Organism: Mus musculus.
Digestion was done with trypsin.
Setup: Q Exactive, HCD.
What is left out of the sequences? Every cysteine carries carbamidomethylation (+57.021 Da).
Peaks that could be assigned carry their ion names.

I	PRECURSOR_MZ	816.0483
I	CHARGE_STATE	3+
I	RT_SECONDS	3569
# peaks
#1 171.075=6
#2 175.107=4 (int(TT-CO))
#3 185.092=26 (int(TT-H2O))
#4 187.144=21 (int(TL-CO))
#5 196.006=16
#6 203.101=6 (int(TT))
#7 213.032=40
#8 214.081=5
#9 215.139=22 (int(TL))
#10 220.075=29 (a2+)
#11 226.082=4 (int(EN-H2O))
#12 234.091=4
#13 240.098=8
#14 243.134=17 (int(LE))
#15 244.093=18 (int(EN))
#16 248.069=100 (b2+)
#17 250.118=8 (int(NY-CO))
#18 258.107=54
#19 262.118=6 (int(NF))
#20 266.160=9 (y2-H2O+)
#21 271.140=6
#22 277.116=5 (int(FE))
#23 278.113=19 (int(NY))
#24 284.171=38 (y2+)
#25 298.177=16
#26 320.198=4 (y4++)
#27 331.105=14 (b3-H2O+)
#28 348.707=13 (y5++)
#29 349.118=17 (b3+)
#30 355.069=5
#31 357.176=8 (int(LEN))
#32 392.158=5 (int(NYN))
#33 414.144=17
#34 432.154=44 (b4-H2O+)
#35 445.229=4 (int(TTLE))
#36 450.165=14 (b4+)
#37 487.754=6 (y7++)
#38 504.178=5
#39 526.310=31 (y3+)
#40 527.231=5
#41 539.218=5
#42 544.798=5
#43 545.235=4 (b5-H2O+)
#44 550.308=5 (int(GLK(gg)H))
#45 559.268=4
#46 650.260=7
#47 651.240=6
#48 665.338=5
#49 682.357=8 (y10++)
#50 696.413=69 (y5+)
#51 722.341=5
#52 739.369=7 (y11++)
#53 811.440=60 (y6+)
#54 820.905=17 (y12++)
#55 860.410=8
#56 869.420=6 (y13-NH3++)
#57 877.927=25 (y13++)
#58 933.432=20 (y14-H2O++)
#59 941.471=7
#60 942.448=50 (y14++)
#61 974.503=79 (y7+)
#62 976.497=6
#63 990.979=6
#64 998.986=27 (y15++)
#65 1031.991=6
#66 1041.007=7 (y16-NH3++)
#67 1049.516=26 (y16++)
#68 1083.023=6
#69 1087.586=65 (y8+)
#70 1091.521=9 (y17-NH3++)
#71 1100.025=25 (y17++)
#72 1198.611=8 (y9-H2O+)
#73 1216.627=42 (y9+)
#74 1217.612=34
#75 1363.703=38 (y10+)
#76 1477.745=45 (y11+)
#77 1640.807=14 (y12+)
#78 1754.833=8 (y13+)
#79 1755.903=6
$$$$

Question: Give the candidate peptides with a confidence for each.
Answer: SCTTLENYNFELYDGLK(gg)HK (0.99)

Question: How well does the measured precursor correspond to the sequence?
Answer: The calculated m/z equals 816.0496; accordingly, the error equals -1.6 ppm.